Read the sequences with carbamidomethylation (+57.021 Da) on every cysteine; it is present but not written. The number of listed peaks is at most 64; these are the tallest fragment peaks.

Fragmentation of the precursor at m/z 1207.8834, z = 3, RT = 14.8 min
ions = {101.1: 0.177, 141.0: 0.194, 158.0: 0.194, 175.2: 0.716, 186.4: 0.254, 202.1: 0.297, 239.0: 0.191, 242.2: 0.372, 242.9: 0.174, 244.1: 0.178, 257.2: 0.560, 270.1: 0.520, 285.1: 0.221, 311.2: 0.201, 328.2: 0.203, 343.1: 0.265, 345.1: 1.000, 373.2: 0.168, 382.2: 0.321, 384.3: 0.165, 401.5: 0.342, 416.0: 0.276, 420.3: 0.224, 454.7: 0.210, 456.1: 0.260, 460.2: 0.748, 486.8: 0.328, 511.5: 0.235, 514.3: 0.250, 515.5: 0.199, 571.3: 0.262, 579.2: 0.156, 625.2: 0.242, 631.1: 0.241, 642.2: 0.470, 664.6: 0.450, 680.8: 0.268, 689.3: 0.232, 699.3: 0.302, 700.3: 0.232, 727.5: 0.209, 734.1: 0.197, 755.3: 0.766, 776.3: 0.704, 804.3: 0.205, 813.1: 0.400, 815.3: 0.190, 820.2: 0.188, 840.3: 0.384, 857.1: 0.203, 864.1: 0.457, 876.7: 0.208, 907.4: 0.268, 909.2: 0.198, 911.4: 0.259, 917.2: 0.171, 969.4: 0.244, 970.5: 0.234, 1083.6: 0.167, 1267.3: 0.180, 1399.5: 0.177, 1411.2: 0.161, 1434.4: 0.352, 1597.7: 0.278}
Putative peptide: GGAVAADGRIEPGDMLLQVNDMNFENMSNDDAVR (confidence 0.90)
Modified residues: none
Mass error: -0.3 ppm
Matched intensity: 33%
Cleavages seen: 11 of 33
Peak assignments:
* 175.2 = y1
* 345.1 = y3
* 460.2 = y4
* 689.3 = y6
* 776.3 = y7
* 907.4 = y8
* 511.5 = y9 2+
* 1434.4 = y25 2+
* 285.1 = b4
* 755.3 = b9
* 699.3 = b15 2+
* 876.7 = b18 2+
* 917.2 = b19-H2O 2+
* 158.0 = a3 or y1-NH3
* 328.2 = y3-NH3 or a5

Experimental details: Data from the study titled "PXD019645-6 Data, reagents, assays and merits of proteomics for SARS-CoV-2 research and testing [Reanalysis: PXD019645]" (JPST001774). Digestion of the proteins employed trypsin. Which instrument? Orbitrap Fusion Lumos. Fragment masses are of low resolution, good to about 0.5 m/z.